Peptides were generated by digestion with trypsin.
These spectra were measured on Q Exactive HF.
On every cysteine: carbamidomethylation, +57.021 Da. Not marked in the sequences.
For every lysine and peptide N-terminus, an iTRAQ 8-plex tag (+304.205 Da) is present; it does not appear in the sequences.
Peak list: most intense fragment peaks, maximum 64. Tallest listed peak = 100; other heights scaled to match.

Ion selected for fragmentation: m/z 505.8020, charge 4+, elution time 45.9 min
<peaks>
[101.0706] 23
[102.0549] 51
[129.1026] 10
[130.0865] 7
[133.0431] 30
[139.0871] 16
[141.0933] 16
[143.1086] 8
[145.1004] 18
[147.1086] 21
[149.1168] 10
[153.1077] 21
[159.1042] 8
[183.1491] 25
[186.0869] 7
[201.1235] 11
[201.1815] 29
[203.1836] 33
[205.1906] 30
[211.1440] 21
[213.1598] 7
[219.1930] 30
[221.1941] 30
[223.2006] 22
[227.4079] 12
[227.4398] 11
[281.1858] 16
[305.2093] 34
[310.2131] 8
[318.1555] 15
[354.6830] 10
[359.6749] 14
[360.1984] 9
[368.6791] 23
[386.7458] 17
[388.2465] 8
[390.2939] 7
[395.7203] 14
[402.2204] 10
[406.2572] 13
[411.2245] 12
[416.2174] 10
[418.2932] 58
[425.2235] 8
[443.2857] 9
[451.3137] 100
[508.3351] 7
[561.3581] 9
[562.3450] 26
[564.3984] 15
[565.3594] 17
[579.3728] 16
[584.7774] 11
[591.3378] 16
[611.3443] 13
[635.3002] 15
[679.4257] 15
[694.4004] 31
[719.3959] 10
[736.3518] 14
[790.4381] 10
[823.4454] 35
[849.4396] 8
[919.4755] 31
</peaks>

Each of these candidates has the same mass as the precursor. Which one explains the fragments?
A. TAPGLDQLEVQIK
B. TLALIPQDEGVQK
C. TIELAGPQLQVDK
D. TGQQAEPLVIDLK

D. The b and y ions that match come to 3 for A, 3 for B, 2 for C and 8 for D.

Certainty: 99%
Assigned peaks: immonium Q 101.0706; immonium E 102.0549; intact tag 305.2093; y4-NH3 2+ 388.2465; b1 406.2572; y1 451.3137; y2 564.3984; b3 591.3378; y3 679.4257; b4 719.3959; b5 790.4381; b6 919.4755